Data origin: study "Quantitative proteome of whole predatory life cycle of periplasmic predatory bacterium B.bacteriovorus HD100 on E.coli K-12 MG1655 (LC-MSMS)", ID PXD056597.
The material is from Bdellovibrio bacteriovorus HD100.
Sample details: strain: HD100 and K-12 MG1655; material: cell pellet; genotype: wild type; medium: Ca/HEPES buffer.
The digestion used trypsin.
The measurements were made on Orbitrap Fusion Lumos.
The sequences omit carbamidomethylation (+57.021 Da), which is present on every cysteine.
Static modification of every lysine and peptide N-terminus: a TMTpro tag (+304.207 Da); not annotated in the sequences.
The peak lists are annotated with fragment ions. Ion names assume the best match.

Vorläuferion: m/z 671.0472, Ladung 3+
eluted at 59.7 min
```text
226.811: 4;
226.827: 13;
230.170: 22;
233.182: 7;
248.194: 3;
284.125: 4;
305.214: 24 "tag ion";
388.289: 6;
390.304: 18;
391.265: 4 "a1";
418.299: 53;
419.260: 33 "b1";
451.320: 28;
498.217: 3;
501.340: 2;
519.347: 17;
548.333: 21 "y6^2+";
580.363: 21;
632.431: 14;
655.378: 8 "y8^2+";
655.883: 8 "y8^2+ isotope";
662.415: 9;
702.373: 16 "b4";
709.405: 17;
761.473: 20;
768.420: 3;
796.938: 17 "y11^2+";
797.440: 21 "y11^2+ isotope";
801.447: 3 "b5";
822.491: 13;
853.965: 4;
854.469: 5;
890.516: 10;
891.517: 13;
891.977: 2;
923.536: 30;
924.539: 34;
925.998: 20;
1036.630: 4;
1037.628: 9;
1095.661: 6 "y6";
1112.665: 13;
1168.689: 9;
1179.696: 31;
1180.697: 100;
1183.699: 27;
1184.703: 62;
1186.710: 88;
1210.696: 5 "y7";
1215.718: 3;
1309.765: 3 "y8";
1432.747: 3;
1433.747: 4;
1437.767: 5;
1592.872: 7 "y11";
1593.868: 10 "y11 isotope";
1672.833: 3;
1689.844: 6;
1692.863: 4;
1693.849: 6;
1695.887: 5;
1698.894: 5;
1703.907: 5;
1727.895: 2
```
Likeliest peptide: NPADVDFNNLKR, 90%
Modified residues: only the fixed ones; Elemental formula: C76[13C]14H145N21[15N]4O26; Precursor error: +2.7 ppm; Bonds covered: 4 of 11; Protein's organism: Bdellovibrio bacteriovorus; Measured neutral mass: 2010.120 Da; Residues the ladder does not order: P2-D4, F7-R12